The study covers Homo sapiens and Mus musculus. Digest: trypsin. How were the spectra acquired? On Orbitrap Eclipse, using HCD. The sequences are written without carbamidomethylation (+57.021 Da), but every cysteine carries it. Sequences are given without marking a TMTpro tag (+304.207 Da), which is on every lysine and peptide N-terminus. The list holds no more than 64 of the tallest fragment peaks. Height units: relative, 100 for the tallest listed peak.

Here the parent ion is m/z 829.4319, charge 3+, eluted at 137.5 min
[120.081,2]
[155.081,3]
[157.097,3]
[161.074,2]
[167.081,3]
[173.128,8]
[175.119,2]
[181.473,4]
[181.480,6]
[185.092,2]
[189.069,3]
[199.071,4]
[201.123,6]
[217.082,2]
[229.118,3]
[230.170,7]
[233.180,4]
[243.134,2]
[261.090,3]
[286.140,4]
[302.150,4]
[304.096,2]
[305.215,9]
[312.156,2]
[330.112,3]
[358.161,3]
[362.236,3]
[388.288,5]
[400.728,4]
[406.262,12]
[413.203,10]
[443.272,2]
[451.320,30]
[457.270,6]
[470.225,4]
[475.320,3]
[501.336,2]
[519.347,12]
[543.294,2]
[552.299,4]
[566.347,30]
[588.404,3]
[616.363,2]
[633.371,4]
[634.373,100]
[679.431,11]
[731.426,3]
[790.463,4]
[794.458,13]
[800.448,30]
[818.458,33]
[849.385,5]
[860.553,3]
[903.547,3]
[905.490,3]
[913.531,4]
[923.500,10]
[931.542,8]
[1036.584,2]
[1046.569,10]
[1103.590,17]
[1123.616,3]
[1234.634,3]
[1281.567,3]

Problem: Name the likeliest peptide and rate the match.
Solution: TLDPSIDGMESLEDLDK
Probability: 99%

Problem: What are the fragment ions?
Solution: 451.320 y1, 566.347 y2, 679.431 y3, 794.458 y4, 923.500 y5, 1036.584 y6, 1123.616 y7, 406.262 b1, 519.347 b2, 634.373 b3, 731.426 b4, 818.458 b5, 931.542 b6, 1046.569 b7, 1103.590 b8, 1234.634 b9, 905.490 y5-H2O, 501.336 b2-H2O, 616.363 b3-H2O, 800.448 b5-H2O, 913.531 b6-H2O, 790.463 a5, 903.547 a6, 157.097 int(PS-CO), 161.074 int(GM-CO), 167.081 int(PS-H2O), 173.128 int(SI-CO), 185.092 int(PS), 189.069 int(GM), 199.071 int(ES-H2O), 201.123 int(SI), 217.082 int(ES), 229.118 int(LD), 243.134 int(LE), 261.090 int(ME), 286.140 int(IDG), 304.096 int(DGM), 358.161 int(LED), 413.203 int(LDPS), 470.225 int(PSIDG), 305.215 intact tag

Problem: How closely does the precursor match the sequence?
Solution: The calculated value is m/z 829.4324, and the resulting error is -0.6 ppm.

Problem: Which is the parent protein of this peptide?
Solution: Aftiphilin (Aftph, Q80WT5, Mus musculus), residues 120 to 136.

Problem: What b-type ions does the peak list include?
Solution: b1, b2, b3, b4, b5, b6, b7, b8 and b9.